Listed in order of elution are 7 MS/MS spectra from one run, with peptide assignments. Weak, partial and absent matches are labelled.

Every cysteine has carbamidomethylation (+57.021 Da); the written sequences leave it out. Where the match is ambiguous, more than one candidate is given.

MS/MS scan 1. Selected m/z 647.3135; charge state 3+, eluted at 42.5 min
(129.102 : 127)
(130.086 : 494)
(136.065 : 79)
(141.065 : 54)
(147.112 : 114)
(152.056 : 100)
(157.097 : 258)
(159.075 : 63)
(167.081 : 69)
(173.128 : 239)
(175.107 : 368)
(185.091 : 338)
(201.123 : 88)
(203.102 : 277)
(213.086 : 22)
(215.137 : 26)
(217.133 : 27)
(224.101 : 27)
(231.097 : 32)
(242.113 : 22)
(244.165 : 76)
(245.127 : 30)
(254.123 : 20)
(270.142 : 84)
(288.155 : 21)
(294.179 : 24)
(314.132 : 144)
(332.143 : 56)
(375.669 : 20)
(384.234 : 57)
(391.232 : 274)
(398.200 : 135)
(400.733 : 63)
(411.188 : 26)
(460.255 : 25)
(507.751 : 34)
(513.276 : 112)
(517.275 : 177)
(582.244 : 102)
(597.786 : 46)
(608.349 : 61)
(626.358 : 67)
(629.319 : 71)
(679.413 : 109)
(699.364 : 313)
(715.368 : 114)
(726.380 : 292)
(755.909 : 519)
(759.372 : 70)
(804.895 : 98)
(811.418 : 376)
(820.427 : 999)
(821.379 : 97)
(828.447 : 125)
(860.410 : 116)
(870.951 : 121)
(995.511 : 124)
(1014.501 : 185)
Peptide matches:
  TTEINRLPSANQGS(+79.97)PFK (prob. 99%)
Intensity explained: 69%
Observed mass: 1938.919 Da
Stretches of unproven order: I4-R6, P8-S14
Labelled peaks: y1-H2O 129.102, y1-NH3 130.086, internal SA-H2O 141.065, y1 147.112, internal SA 159.075, a2 175.107, b2-H2O 185.091, b2 203.102, internal TE-H2O 213.086, internal PF-CO 217.133, internal TE 231.097, internal PF 245.127, y2 294.179, b3-H2O 314.132, b3 332.143, internal INR 384.234, y3 391.232, y4-H3PO4 460.255, y10-H3PO4²⁺ 507.751, internal EINR 513.276, y5-H3PO4 517.275, y13-H3PO4²⁺ 699.364, b6 715.368, y14-H3PO4²⁺ 755.909, y7-H3PO4 759.372, y14²⁺ 804.895, y15-H3PO4²⁺ 820.427, b7 828.447, y15-H2O²⁺ 860.410, y16-H3PO4²⁺ 870.951, b9-NH3 995.511, y10-H3PO4 1014.501

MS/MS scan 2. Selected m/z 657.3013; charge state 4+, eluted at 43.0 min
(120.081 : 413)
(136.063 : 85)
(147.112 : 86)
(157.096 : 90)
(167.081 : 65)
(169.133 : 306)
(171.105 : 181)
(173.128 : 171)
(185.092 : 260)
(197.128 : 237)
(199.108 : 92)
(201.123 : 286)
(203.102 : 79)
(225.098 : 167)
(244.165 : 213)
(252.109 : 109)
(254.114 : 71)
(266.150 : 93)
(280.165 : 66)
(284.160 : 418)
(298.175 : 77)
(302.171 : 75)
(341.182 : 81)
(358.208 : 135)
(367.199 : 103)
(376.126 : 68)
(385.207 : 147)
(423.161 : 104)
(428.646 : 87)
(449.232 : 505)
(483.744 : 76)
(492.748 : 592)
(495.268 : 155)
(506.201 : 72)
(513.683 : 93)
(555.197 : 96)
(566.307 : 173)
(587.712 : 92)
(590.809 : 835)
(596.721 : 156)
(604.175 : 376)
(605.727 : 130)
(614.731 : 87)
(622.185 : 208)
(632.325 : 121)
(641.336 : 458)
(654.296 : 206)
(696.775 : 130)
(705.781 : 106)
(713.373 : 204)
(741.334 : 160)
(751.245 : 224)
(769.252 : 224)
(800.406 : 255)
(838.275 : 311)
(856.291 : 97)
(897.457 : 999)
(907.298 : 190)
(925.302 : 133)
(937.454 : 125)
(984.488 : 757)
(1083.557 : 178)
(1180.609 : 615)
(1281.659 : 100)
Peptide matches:
  HSS(+79.97)ETFSSTTTVTPVSPSFAHNPK (prob. 90%)
  HS(+79.97)SETFSSTTTVTPVSPSFAHNPK (prob. 5%)
The site of the modification is ambiguous.
Intensity explained: 88%
Observed mass: 2625.176 Da
Stretches of unproven order: H1-S2, S3-T5, S8-V12
Labelled peaks, assuming the first: immonium F 120.081, y1 147.112, internal SP-CO 157.096, internal SP-H2O 167.081, internal PV-CO 169.133, internal TV-CO 173.128, internal SP 185.092, internal PV 197.128, internal TP 199.108, internal TV 201.123, internal TT 203.102, b2 225.098, y2 244.165, internal HN 252.109, internal PVS-H2O 266.150, internal VTP-H2O 280.165, internal PVS 284.160, internal VTP 298.175, internal TTV 302.171, y3-NH3 341.182, y3 358.208, b6-H2O²⁺ 376.126, internal TPVS 385.207, b4-H3PO4 423.161, b7²⁺ 428.646, y8²⁺ 449.232, y9-H2O²⁺ 483.744, y9²⁺ 492.748, y4 495.268, b9-H2O²⁺ 513.683, y5 566.307, y11²⁺ 590.809, b5-H2O 604.175, b11-H2O²⁺ 614.731, b5 622.185, y12-H2O²⁺ 632.325, y12²⁺ 641.336, internal PSFAHN 654.296, y6 713.373, b6-H2O 751.245, b6 769.252, y7 800.406, b7-H2O 838.275, b7 856.291, y8 897.457, b8-H2O 925.302, y9 984.488, y10 1083.557, y11 1180.609, y12 1281.659

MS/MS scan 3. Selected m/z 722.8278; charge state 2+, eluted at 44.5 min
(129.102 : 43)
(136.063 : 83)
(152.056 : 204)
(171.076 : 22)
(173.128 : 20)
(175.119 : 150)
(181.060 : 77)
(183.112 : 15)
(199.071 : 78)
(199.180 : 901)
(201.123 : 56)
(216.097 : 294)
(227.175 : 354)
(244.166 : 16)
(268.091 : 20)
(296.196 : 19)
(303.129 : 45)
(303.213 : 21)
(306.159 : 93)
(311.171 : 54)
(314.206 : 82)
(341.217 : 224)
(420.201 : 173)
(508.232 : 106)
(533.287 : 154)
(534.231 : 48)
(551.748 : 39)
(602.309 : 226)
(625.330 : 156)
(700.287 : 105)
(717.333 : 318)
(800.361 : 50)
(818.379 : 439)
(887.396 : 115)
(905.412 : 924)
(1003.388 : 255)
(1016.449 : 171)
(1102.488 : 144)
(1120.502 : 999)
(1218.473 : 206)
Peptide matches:
  ILSQSTDS(+79.97)LNMR (prob. 99%)
Intensity explained: 78%
Observed mass: 1443.641 Da
Stretches of unproven order: S5-D7
Labelled peaks: internal LS-CO 173.128, y1 175.119, internal LS-H2O 183.112, a2 199.180, internal LS 201.123, internal SQ 216.097, b2 227.175, b3-H2O 296.196, internal SQS 303.129, y2 306.159, b3 314.206, y3 420.201, y4 533.287, y5-H3PO4 602.309, y5 700.287, y6-H3PO4 717.333, y7-H3PO4 818.379, y8-H3PO4 905.412, y8 1003.388, y10-H3PO4 1120.502, y10 1218.473

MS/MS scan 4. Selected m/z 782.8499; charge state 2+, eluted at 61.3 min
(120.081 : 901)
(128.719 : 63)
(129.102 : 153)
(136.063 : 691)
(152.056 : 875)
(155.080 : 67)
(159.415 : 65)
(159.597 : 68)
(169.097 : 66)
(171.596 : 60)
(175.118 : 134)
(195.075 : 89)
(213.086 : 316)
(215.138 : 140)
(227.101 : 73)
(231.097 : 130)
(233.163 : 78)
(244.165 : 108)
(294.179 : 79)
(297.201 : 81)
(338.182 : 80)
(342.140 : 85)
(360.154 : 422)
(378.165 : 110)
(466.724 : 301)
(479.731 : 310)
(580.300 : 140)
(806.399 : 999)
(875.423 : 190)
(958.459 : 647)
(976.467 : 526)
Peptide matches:
  ETFLTS(+79.97)PEELYR (prob. 98%)
Intensity explained: 52%
Observed mass: 1563.685 Da
Stretches of unproven order: E1-T2, L4-S6, P7-E8, E9-L10
Labelled peaks: immonium F 120.081, y1 175.118, b2-H2O 213.086, internal LT 215.138, internal PE 227.101, b2 231.097, y2 338.182, b3-H2O 360.154, b3 378.165, y4 580.300, y6 806.399, y7-H3PO4 875.423, y8-H3PO4 976.467

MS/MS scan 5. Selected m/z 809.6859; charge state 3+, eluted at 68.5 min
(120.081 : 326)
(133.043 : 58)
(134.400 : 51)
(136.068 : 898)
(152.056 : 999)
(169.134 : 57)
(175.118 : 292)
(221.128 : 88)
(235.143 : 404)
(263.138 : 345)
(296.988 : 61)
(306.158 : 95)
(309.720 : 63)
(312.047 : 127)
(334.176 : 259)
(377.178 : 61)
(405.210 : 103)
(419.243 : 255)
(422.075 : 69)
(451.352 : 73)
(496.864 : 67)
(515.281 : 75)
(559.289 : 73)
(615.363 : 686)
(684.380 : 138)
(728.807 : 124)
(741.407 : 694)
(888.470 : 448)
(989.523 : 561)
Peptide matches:
  VYAAATEDMDCLTFGS(+79.97)PVLMR (prob. 99%)
Intensity explained: 64%
Observed mass: 2426.036 Da
Stretches of unproven order: V1-Y2, A5-S16, P17-V18
Labelled peaks: immonium F 120.081, immonium C(cam) 133.043, y1 175.118, a2 235.143, b2 263.138, y2 306.158, b3 334.176, internal YAAA 377.178, b4 405.210, y3 419.243, b6-H2O 559.289, y5 615.363, y6-H3PO4 684.380, y7-H3PO4 741.407, y8-H3PO4 888.470, y9-H3PO4 989.523

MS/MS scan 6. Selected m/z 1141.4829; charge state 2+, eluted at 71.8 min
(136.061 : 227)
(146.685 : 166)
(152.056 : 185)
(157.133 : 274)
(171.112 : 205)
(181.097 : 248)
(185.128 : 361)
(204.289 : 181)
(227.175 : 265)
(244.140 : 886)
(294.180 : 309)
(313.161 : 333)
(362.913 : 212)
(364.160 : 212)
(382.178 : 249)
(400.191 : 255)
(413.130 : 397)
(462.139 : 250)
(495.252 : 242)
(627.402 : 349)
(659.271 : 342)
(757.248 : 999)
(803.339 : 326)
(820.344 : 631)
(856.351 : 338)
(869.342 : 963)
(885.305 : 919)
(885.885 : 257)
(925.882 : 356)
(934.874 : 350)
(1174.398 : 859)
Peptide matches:
  RSS(+79.97)SSGDQSSDSLNS(+79.97)PTLLAL (prob. 40%)
  RS(+79.97)SSSGDQSSDSLNS(+79.97)PTLLAL (prob. 25%)
  RSSS(+79.97)SGDQSSDSLNS(+79.97)PTLLAL (prob. 10%)
The site of the modification is ambiguous.
Observed mass: 2280.951 Da
Labelled peaks, assuming the first: y2-H2O 185.128, internal LL 227.175, b2 244.140, b3-H3PO4 313.161, b4-H3PO4 400.191, y6 627.402, b7-H3PO4 659.271, b7 757.248, b8 885.305, b11 1174.398

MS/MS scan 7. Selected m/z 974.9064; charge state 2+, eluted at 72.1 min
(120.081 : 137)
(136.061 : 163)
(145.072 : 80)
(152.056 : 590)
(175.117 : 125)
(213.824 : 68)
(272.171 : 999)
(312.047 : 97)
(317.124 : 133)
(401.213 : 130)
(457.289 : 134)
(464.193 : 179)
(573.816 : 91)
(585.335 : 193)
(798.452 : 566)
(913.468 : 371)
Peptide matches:
  SLS(+79.97)CLS(+79.97)DLDGGVALEPR (prob. 40%)
  S(+79.97)LSCLS(+79.97)DLDGGVALEPR (prob. 35%)
  S(+79.97)LS(+79.97)CLSDLDGGVALEPR (prob. 10%)
The site of the modification is ambiguous.
Observed mass: 1947.798 Da
Labelled peaks, assuming the first: y1 175.117, y2 272.171, y3 401.213, y5 585.335, y8 798.452, y9 913.468

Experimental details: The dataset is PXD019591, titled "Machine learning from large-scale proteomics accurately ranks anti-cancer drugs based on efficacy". The sample is from Homo sapiens. Proteomic and phosphoproteomic profiling of a panel of AML, esophageal and hepatocellular carcinoma cell lines, each grown in three independent cultures, to train a machine learning model that ranks anti-cancer drugs by efficacy. Runs are basal profiles without drug treatment. Sample conditions: material: cancer cell line. Peptides were produced with trypsin as the protease. Measured on Q Exactive Plus.